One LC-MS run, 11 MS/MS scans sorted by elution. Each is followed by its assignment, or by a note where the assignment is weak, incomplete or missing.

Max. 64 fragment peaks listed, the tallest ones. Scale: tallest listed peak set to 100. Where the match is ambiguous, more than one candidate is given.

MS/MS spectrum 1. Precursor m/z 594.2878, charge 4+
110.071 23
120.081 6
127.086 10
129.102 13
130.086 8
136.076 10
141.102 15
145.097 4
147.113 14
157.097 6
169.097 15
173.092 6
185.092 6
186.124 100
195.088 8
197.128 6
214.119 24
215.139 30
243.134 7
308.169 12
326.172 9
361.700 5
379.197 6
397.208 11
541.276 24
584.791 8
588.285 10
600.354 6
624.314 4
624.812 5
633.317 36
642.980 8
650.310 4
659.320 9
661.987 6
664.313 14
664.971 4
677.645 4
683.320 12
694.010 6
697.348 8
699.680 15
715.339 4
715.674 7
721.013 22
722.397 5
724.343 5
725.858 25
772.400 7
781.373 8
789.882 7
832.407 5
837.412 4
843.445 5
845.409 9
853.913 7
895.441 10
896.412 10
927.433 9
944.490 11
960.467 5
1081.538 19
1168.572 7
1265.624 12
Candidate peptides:
1) NVLGHM(+15.99)QQGGAPSPFDRNFGTK | very high
Formula: C102H156N32O32S; Calculated monoisotopic mass: 2373.1284 Da; Precursor mass error: -2.7 ppm; Backbone bonds with an ion: 14 of 21
Identified fragments: y1 147.113, y6 722.397, y6^2+ 361.700, y7 837.412, y9 1081.538, y9^2+ 541.276, y10 1168.572, y10^2+ 584.791, y11 1265.624, y11^2+ 633.317, y13^2+ 697.348, y14^2+ 725.858, y15^2+ 789.882, y16^2+ 853.913, y17^2+ 927.433, y18^3+ 664.313, y19^3+ 683.320, y20^3+ 721.013, b2 214.119, y1-H2O 129.102, y1-NH3 130.086, y11-H2O^2+ 624.314, y11-NH3^2+ 624.812, y15-NH3^2+ 781.373, y16-NH3^2+ 845.409, b6-H2O 650.310, b17-NH3^2+ 896.412, a2 186.124, internal AP-CO 141.102, internal PS-CO 157.097, internal AP 169.097, internal PS 185.092, internal GH 195.088, internal LGH 308.169, immonium H 110.071, immonium F 120.081

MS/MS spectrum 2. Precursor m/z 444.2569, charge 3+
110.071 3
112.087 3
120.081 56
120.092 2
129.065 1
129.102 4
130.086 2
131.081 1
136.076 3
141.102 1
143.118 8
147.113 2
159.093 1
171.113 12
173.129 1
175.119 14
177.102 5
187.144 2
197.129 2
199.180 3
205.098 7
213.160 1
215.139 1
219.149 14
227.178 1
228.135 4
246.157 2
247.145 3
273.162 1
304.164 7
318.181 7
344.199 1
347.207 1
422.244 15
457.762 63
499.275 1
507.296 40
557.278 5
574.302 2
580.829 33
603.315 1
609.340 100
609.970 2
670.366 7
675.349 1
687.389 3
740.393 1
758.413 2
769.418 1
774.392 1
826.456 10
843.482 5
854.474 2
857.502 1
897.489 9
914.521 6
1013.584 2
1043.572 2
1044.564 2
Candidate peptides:
1) LGFVAGVINRER | very high
Formula: C59H99N19O16; Calculated monoisotopic mass: 1329.7517 Da; Precursor mass error: -2.1 ppm; Backbone bonds with an ion: 9 of 11
Identified fragments: y1 175.119, y2 304.164, y4 574.302, y5 687.389, y5^2+ 344.199, y7 843.482, y7^2+ 422.244, y8 914.521, y8^2+ 457.762, y9 1013.584, y9^2+ 507.296, y10^2+ 580.829, y11^2+ 609.340, b2 171.113, b3 318.181, y4-NH3 557.278, y5-NH3 670.366, y7-NH3 826.456, y8-NH3 897.489, b9-NH3 854.474, a2 143.118, internal AG 129.065, internal GF-CO 177.102, internal GF 205.098, internal VI 213.160, internal FV-CO 219.149, internal IN 228.135, internal FV 247.145, immonium R-NH3 112.087, immonium F 120.081

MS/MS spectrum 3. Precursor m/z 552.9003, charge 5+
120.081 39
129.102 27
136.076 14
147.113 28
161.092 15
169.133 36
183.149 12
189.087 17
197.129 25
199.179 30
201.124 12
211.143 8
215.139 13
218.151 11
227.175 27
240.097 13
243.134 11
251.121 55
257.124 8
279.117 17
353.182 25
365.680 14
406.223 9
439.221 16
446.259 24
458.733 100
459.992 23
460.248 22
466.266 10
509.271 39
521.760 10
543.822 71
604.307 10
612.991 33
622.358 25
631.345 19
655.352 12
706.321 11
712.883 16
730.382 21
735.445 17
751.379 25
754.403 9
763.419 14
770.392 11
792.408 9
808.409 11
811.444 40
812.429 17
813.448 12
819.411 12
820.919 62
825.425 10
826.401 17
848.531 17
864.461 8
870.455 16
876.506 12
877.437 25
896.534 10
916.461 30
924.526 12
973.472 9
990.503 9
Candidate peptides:
1) QRELQVGIPVTDEAGQRLGHSVTAAK | high
Formula: C117H198N38O39; Calculated monoisotopic mass: 2759.4678 Da; Precursor mass error: -1.0 ppm; Backbone bonds with an ion: 9 of 25; Species: Mus musculus
Identified fragments: y1 147.113, y2 218.151, y14^2+ 712.883, y15^2+ 770.392, y16^2+ 820.919, y17^2+ 870.455, y18^3+ 612.991, b5 655.352, b7 811.444, b7^2+ 406.223, b8 924.526, y1-H2O 129.102, y2-NH3 201.124, a8 896.534

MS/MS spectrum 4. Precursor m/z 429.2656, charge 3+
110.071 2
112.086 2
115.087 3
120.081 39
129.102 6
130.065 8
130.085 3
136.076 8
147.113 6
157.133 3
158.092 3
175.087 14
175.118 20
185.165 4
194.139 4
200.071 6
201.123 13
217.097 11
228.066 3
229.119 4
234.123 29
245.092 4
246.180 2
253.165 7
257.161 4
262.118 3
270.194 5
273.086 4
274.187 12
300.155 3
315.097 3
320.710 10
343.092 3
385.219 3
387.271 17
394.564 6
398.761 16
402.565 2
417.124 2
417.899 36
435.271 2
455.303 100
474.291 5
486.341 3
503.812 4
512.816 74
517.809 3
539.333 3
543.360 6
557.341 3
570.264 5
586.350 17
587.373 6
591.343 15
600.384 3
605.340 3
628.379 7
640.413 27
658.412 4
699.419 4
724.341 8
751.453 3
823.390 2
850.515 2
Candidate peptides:
1) IRVTSAALDLVK | high
Formula: C57H104N16O17; Calculated monoisotopic mass: 1284.7765 Da; Precursor mass error: -1.2 ppm; Backbone bonds with an ion: 7 of 11; Species: Mus musculus
Identified fragments: y1 147.113, y2 246.180, y4 474.291, y5 587.373, y6 658.412, b2 270.194, b5 557.341, b6 628.379, b7 699.419, y1-H2O 129.102, y1-NH3 130.085, y6-H2O 640.413, y6-H2O^2+ 320.710, b2-NH3 253.165, b5-H2O 539.333, a6 600.384, immonium R-NH3 112.086

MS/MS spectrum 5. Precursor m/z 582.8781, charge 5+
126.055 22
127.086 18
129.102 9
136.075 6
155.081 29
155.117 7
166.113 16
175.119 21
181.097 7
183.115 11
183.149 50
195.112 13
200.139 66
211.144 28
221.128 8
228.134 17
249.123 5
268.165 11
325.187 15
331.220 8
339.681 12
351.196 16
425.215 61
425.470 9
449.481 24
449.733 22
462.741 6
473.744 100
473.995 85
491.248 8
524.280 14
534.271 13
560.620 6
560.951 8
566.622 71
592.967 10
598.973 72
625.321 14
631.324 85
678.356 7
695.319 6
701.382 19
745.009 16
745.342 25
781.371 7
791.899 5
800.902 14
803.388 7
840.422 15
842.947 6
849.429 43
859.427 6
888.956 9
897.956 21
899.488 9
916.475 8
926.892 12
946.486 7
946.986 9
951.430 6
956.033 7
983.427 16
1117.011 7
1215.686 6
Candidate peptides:
1) GPILMELQTYRYHGHSM(+15.99)SDPGVSYR | low
2) GPILM(+15.99)ELQTYRYHGHSMSDPGVSYR | very low
Identified fragments for the leading candidate: y1 175.119, y3 425.215, y4 524.280, y6 678.356, y6^2+ 339.681, b2 155.081, b3 268.165, b19^2+ 1117.011, b19^3+ 745.009, a2 127.086, immonium Y 136.075, b19^3+ isotope 745.342

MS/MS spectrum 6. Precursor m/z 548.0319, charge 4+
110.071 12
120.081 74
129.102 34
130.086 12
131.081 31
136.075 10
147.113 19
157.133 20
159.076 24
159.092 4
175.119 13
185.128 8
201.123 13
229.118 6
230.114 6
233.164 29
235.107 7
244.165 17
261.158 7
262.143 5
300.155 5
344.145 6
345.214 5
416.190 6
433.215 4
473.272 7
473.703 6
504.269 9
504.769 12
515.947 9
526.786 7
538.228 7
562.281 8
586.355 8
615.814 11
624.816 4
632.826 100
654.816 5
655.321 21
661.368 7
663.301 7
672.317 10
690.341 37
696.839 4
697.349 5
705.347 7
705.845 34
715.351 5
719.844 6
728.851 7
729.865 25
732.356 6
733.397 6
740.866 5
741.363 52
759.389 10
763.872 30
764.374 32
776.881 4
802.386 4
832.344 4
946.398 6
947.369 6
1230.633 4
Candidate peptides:
1) LKGEMM(+15.99)DLQHGSLFLQTPK | low
2) LKGEM(+15.99)MDLQHGSLFLQTPK | low
Identified fragments for the leading candidate: y1 147.113, y2 244.165, y3 345.214, y4 473.272, y5 586.355, b13^2+ 728.851, b14^2+ 802.386, y1-H2O 129.102, y1-NH3 130.086, y13-H2O^2+ 733.397, b12-H2O^2+ 663.301, b13-H2O^2+ 719.844, immonium H 110.071, immonium F 120.081

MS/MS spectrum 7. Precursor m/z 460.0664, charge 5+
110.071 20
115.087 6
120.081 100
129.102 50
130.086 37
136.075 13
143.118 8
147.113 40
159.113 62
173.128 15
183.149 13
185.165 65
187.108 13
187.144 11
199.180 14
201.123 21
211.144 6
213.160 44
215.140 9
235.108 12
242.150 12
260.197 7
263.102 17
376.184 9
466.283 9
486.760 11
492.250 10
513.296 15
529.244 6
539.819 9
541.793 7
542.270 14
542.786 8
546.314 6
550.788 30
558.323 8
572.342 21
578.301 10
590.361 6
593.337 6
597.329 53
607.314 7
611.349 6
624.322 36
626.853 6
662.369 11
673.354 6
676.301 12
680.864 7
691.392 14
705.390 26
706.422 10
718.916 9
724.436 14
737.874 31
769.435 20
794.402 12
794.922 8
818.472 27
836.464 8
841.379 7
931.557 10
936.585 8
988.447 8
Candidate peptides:
1) LVINGKPITIFQERDPTNIK | high
Formula: C104H174N28O30; Calculated monoisotopic mass: 2295.2951 Da; Precursor mass error: +0.2 ppm; Backbone bonds with an ion: 9 of 19
Identified fragments: y1 147.113, y2 260.197, y5 572.342, y8^2+ 486.760, y9^2+ 550.788, y10^2+ 624.322, y11^2+ 680.864, y14^2+ 836.464, b2 213.160, b9 936.585, y1-H2O 129.102, y1-NH3 130.086, y9-NH3^2+ 542.270, b11-NH3^2+ 590.361, b13-NH3^2+ 718.916, a2 185.165, immonium F 120.081

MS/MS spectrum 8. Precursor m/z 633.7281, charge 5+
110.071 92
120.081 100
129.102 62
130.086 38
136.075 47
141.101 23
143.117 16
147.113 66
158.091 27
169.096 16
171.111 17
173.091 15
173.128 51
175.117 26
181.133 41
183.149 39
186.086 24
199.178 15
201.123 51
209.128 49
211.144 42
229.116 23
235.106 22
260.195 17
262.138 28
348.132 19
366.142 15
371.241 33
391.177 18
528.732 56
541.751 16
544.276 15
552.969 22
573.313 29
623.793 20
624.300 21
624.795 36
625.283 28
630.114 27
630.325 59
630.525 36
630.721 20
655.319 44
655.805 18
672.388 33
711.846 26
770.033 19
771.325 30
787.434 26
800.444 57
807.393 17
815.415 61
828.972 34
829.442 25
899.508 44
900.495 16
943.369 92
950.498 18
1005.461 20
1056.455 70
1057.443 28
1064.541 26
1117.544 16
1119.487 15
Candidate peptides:
1) HTNATARDNTINLIHTFRDYLHYHIK | low
Identified fragments: y1 147.113, y2 260.195, y12^2+ 815.415, b10^2+ 541.751, b12^2+ 655.319, b13^2+ 711.846, y1-H2O 129.102, y1-NH3 130.086, prec-NH3^5+ 630.325, immonium H 110.071, immonium F 120.081, immonium Y 136.075, prec-NH3^5+ isotope 630.525, prec-NH3^5+ 2nd isotope 630.721

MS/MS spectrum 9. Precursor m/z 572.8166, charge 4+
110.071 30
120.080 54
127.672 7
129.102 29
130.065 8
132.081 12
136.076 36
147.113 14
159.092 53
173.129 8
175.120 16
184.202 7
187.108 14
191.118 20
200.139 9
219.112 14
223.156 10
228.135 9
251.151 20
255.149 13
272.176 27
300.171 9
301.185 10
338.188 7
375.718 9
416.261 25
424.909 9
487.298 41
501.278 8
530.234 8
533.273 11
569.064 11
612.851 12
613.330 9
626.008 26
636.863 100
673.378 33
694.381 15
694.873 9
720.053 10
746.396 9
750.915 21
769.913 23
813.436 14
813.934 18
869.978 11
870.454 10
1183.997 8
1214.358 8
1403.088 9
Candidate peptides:
1) WLIHLSPGFKLDHAWAGIAR | high
Formula: C110H162N30O24; Calculated monoisotopic mass: 2287.2378 Da; Precursor mass error: -0.2 ppm; Backbone bonds with an ion: 9 of 19; Species: Mus musculus
Identified fragments: y1 175.120, y4 416.261, y5 487.298, y6 673.378, y14^2+ 769.913, y15^2+ 813.436, y16^2+ 869.978, y17^3+ 626.008, b2 300.171, b6^2+ 375.718, a2 272.176, internal IH-CO 223.156, internal IH 251.151, immonium H 110.071, immonium F 120.080, immonium W 159.092, y15^2+ isotope 813.934

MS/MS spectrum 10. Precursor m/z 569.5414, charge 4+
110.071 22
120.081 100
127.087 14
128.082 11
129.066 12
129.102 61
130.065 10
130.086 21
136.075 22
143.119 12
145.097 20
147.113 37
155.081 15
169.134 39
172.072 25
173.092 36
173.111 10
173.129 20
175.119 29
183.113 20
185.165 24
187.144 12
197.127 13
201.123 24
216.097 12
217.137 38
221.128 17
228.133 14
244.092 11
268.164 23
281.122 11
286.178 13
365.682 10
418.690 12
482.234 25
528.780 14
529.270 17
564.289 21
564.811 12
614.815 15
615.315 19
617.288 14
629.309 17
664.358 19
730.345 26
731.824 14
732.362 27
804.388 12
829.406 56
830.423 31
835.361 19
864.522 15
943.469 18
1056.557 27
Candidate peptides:
1) LMNESLM(+15.99)LVTALNPHIGYDK | moderate
2) LM(+15.99)NESLMLVTALNPHIGYDK | very low
Identified fragments for the leading candidate: y1 147.113, y4 482.234, y6 732.362, y7 829.406, y8 943.469, y9 1056.557, y9^2+ 528.780, y10^2+ 564.289, y11^2+ 614.815, y12^2+ 664.358, b7 835.361, y1-H2O 129.102, y1-NH3 130.086, a2 217.137, internal TAL-H2O 268.164, internal TAL 286.178, immonium H 110.071, immonium Y 136.075, y11^2+ isotope 615.315

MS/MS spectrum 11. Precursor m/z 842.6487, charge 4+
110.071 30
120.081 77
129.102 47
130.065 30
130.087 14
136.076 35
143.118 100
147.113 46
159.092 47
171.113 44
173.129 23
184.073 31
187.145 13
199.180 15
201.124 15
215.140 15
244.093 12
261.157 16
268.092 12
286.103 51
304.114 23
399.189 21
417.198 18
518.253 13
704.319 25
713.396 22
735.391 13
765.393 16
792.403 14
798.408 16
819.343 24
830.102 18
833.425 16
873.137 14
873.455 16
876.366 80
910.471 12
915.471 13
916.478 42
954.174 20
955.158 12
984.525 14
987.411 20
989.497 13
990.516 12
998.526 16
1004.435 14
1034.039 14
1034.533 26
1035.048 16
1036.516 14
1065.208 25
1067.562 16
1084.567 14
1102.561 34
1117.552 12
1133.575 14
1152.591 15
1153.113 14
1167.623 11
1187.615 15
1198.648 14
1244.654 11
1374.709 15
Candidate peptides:
1) DSTLIM(+15.99)QLLRDNLTLWTSDMQGDGEEQNK | moderate
2) DSTLIMQLLRDNLTLWTSDM(+15.99)QGDGEEQNK | very low
Identified fragments for the leading candidate: y1 147.113, y2 261.157, y4 518.253, y6 704.319, y7 819.343, y8 876.366, y9 1004.435, b3 304.114, b4 417.198, b13^2+ 765.393, y1-H2O 129.102, y1-NH3 130.087, y9-NH3 987.411, b3-H2O 286.103, b4-H2O 399.189, immonium W 159.092

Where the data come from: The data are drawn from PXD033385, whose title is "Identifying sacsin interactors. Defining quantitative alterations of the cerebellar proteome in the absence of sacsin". The study's record names Homo sapiens and Mus musculus. Sample conditions: strain: C57BL/6; material: cerebellum; genotype: wild type; extract: whole tissue lysate (8 M urea); method: Orbitrap Exploris 480. The protease used was trypsin. Frag. method: HCD.